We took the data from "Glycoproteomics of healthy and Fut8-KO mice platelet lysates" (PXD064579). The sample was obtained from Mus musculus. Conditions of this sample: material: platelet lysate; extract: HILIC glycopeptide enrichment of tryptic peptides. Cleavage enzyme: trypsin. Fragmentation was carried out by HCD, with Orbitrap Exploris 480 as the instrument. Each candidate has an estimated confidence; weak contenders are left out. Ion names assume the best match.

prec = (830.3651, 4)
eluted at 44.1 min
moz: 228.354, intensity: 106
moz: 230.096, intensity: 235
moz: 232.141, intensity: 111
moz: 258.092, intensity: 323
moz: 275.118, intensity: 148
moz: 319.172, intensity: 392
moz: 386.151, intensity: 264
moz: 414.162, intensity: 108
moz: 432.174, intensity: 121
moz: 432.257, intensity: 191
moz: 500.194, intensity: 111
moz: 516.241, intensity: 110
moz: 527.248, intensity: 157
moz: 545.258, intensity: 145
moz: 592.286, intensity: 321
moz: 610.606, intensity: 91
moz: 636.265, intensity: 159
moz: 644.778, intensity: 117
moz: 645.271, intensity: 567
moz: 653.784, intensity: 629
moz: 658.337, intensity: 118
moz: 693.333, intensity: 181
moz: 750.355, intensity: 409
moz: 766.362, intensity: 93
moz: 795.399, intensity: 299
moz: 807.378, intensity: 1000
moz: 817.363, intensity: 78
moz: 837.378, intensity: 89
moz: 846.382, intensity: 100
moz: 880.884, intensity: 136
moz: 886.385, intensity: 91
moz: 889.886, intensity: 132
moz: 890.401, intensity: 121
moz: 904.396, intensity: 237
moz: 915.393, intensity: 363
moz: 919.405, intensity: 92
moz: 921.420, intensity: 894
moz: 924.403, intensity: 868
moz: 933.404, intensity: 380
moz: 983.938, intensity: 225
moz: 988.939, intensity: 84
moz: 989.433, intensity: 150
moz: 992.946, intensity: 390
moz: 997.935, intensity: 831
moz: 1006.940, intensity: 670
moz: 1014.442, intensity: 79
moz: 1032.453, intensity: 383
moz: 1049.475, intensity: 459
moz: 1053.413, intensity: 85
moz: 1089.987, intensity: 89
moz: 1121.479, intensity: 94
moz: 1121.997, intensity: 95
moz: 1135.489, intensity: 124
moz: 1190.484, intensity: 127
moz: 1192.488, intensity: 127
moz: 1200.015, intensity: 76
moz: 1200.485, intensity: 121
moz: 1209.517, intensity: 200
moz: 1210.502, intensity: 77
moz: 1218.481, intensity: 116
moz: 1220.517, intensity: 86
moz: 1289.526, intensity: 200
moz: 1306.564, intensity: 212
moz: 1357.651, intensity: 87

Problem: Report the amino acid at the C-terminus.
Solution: Residue: arginine (R).

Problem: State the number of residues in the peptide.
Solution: Number of residues: 30.

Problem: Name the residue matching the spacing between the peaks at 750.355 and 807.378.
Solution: Delta = 57.023; match: glycine (G) (residue mass 57.021).

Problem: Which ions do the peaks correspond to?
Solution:
| m/z | ion |
|---|---|
| 232.141 | y(2) +GR |
| 319.172 | y(3) +S |
| 432.257 | y(4) +I |
| 592.286 | y(5) +C(+57.02) |
| 693.333 | y(6) +T |
| 750.355 | y(7) +G |
| 807.378 | y(8) +G |
| 921.420 | y(9) +N |
| 1049.475 | y(10) +Q |
| 1209.517 | y(11) +C(+57.02) |
| 1306.564 | y(12) +P |
| 653.784 | y(12)(2+) |
| 432.174 | b(4) |
| 545.258 | b(5) +I |
| 658.337 | b(6) +I |
| 795.399 | b(7) +H |
| 1357.651 | b(12) |
| 766.362 | b(14)(2+) +SS |
| 846.382 | b(15)(2+) +C(+57.02) |
| 889.886 | b(16)(2+) +S |
| 933.404 | b(17)(2+) +S |
| 1006.940 | b(18)(2+) +F |
| 1135.489 | b(20)(2+) +PC(+57.02) |
| 904.396 | y(9)-NH3 |
| 1032.453 | y(10)-NH3 |
| 516.241 | y(10)-H2O(2+) |
| 1192.488 | y(11)-NH3 |
| 1289.526 | y(12)-NH3 |
| 644.778 | y(12)-H2O(2+) |
| 645.271 | y(12)-NH3(2+) |
| 414.162 | b(4)-H2O |
| 527.248 | b(5)-H2O |
| 837.378 | b(15)-H2O(2+) |
| 880.884 | b(16)-H2O(2+) |
| 924.403 | b(17)-H2O(2+) |
| 997.935 | b(18)-H2O(2+) |
| 230.096 | internal PC(+57.02)-CO |
| 258.092 | internal PC(+57.02) |
| 386.151 | internal PC(+57.02)Q |
| 500.194 | internal PC(+57.02)QN |

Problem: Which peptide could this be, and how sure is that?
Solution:
1. NTDTIIHPAQEHSSC(+57.02)SSFPC(+57.02)QNGGTC(+57.02)ISGR (very strong, 99%)

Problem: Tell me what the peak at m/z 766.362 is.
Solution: m/z 766.362 represents b(14)(2+), namely the first 14 residues (NTDTIIHPAQEHSS), charge 2+.

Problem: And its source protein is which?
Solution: Multimerin-1 (Mmrn1, B7ZMT5), residues 1012 to 1041.

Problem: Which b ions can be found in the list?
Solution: b4, b5, b6, b7, b12, b14, b15, b16, b17, b18 and b20.